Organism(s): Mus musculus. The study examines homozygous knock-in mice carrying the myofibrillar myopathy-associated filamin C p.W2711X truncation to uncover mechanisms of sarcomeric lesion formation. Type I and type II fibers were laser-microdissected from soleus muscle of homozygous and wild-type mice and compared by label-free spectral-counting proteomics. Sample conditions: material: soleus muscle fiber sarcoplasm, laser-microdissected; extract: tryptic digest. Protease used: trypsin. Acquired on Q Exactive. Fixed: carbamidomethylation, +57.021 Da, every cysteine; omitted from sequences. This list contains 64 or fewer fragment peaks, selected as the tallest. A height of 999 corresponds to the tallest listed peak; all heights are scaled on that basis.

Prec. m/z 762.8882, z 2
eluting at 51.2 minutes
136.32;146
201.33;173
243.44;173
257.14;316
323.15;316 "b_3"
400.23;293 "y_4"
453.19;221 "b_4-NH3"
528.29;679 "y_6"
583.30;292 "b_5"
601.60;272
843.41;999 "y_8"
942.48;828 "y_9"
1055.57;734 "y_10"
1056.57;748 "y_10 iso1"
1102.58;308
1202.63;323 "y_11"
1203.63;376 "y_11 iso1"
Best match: QGHFIVWEGAPGAR, 90%
Mods: none
Calculated mass: 1523.7633 Da
Source protein: Obscurin (Obscn, A2AAJ9)
Organism: Mus musculus
Observed mass: 1523.762 Da
Order not fixed by the main ion series: Q1-H3, W7-E8, G9-A10, P11-R14